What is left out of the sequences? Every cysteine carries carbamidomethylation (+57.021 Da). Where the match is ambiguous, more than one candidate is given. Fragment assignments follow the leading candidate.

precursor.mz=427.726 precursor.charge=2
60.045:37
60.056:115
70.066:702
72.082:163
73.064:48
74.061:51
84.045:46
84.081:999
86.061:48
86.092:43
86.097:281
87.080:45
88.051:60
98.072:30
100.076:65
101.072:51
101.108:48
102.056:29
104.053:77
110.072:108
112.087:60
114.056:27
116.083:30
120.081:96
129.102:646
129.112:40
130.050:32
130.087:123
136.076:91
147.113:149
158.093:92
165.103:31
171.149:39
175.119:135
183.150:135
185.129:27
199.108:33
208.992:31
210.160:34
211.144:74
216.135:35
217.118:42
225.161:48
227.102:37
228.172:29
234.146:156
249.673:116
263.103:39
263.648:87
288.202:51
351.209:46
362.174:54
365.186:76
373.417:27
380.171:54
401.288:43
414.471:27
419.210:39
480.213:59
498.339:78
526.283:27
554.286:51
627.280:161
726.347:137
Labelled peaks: y1 +K at 147.11; y2 +S at 234.15; y3 +M at 365.19; y4 +D at 480.21; y5 +F at 627.28; y6 +V at 726.35; b2 +KV at 228.17; y1-H2O at 129.10; y1-NH3 at 130.09; y2-H2O at 216.14; y2-NH3 at 217.12; b2-H2O at 210.16; b2-NH3 at 211.14; a1 at 101.11; precursor-NH3²⁺ at 419.21; internal-VFD at 362.17; S immonium at 60.05; V immonium at 72.08; K-NH3 immonium at 84.08; M immonium at 104.05; F immonium at 120.08
Putative peptide: KVFDMSK - 0.99
Modified residues: none
Chemical formula: C38H63N9O11S
Cleavages seen: 6 of 6
Neutral mass: 853.437 Da

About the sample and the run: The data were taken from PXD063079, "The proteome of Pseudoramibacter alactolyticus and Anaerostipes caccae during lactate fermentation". Species in the dataset: Anaerostipes caccae and Pseudoramibacter alactolyticus. Conditions of this sample: material: cells; time: mid-exponential phase. The proteins were cleaved with trypsin. Acquisition details: instrument Q Exactive, fragmentation HCD.